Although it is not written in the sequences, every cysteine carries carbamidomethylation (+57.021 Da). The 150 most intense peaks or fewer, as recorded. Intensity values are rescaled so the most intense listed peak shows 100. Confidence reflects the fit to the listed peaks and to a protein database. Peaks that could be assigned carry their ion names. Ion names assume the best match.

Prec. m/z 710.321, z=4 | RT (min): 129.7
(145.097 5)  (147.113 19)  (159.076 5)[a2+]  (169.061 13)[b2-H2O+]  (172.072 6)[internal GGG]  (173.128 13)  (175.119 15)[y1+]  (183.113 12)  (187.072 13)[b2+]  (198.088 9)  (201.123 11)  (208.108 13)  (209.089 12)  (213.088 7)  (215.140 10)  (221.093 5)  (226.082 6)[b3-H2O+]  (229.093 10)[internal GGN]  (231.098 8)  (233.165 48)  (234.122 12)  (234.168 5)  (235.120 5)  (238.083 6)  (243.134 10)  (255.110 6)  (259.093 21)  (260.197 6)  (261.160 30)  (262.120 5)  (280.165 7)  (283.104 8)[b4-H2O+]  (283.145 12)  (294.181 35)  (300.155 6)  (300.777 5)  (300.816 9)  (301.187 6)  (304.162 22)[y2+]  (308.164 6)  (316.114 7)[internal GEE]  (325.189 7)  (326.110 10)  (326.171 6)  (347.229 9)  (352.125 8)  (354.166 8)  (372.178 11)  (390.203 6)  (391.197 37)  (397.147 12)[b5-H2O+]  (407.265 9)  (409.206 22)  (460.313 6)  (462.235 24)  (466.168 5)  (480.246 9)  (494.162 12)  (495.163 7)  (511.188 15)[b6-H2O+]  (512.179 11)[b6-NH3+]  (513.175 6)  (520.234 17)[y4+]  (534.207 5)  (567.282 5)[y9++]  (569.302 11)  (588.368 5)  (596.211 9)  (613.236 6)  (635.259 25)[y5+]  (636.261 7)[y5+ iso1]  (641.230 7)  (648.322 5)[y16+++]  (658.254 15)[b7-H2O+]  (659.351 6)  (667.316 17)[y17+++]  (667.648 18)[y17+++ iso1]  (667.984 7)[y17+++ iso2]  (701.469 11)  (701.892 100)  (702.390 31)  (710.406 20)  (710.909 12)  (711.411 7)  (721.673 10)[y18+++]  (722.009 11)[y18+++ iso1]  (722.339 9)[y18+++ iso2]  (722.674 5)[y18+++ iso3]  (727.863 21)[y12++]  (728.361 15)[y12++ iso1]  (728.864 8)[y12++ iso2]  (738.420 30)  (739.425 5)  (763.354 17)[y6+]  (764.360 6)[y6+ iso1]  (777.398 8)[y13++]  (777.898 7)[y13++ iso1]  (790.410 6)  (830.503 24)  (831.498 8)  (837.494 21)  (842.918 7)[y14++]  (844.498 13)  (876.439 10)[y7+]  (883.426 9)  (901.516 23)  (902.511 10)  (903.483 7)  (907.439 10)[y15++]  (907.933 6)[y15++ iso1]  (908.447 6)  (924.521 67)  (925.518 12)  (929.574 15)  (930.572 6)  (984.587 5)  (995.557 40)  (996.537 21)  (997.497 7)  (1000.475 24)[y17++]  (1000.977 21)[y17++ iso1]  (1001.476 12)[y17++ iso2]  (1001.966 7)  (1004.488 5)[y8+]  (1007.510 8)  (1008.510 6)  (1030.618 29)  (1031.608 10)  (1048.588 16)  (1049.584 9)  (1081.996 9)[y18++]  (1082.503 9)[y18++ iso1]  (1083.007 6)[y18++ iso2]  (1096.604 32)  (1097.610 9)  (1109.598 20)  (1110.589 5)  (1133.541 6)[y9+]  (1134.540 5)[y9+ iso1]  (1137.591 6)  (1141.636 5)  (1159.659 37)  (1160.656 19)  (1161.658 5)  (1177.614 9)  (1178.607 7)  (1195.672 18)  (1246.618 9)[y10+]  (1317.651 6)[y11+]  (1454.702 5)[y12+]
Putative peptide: EGGGNNFYGEEMVHALEQLKDSEER (confidence 0.99)
Formula: C119H180N34O45S
Source protein: Glutathione synthetase (Gss, P46413)
Location: 368-392
Residues the ladder does not order: E1-G2, G3-F7, S22-E23
Probably mixed in: QPVTASVSMLIFK, 2+, precursor 710.90. Ions: y1+ 147.113, y2+ 294.181, y3+ 407.265, y6+ 738.420, y7+ 837.494, y8+ 924.521, y9+ 995.557, y10+ 1096.604, y11+ 1195.672

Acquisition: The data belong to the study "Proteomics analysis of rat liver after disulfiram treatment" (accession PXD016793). Species of origin: Rattus norvegicus. Enzyme used for proteolysis: trypsin. The measurements used Q Exactive as the mass spectrometer and HCD for fragmentation.